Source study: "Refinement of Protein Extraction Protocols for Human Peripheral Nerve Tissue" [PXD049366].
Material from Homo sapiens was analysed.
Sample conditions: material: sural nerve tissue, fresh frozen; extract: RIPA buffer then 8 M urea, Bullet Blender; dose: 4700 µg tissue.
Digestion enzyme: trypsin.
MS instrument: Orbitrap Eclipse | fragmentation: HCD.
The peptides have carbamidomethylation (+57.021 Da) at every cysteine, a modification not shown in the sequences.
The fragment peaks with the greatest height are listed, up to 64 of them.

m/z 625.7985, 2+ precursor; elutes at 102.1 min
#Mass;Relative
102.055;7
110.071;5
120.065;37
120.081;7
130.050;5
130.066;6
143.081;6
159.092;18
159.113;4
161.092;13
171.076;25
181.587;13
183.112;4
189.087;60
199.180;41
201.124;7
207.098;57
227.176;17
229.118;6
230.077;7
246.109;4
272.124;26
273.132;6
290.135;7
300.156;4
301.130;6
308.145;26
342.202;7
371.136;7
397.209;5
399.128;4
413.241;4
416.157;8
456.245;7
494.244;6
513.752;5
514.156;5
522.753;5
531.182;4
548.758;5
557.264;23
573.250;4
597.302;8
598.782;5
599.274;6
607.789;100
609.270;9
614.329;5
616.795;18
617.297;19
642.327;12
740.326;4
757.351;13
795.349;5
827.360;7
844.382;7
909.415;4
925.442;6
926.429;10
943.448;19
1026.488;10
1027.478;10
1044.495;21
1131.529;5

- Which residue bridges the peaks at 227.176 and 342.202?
  Here the gap is 115.026, a match for aspartate (D) with its residue mass of 115.027.

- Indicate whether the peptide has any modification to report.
  None to report.

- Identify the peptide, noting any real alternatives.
  LLDNWDSVTST
Posterior probability: 0.99

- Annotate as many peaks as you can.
  102.055,y1-H2O
120.065,y1
159.092,imm W
183.112,internal VT-H2O
189.087,y2-H2O
199.180,a2
201.124,internal VT
207.098,y2
227.176,b2
229.118,internal LD
230.077,internal DN
273.132,internal NW-CO
290.135,y3-H2O
301.130,internal NW
308.145,y3
342.202,b3
416.157,internal DNW
456.245,b4
494.244,y5
531.182,internal DNWD
609.270,y6
614.329,a5
616.795,p-H2O 2+
617.297,p-H2O 2+ 13C
642.327,b5
740.326,b6-NH3
757.351,b6
795.349,y7
827.360,b7-NH3
844.382,b7
925.442,b8-H2O
926.429,b8-NH3
943.448,b8
1026.488,b9-H2O
1027.478,b9-NH3
1044.495,b9
1131.529,b10

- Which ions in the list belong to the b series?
  b2, b3, b4, b5, b6, b7, b8, b9 and b10.

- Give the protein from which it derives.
  Apolipoprotein A-I (APOA1, P02647), residues 70 to 80.

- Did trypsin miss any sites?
  None were missed.